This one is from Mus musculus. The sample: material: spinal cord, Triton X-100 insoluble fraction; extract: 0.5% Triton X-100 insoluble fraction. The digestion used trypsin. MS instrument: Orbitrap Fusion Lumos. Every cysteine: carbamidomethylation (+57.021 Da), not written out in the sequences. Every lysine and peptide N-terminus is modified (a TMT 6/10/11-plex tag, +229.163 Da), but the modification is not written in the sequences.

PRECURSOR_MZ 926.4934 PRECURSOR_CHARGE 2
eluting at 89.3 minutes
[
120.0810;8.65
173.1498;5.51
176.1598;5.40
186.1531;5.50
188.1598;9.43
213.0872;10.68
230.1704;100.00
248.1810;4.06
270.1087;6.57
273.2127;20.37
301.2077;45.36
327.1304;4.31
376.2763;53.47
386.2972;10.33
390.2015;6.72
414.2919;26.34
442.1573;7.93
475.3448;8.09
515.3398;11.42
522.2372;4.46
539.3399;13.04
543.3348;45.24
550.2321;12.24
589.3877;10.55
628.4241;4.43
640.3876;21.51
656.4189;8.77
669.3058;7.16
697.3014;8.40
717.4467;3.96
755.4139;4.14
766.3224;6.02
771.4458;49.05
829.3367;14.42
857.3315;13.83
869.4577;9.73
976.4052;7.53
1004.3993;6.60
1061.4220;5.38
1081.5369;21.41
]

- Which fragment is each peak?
  230.1704 (whole tag) | 376.2763 (y1) | 771.4458 (b5) | 301.2077 (b1) | 543.3348 (b3) | 414.2919 (b2) | 640.3876 (y3) | 1081.5369 (y7) | 273.2127 (a1) | 539.3399 (y2) | 515.3398 (a3) | 213.0872 (int DP) | 386.2972 (a2) | 869.4577 (y5) | 656.4189 (b4) | 442.1573 (int DPDN) | 628.4241 (a4) | 327.1304 (int PDN) | 755.4139 (y4)

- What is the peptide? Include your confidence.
    ALELDPDNDTYK (confidence 0.99)

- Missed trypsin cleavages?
  Zero missed sites.

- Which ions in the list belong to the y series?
  y1, y2, y3, y4, y5 and y7.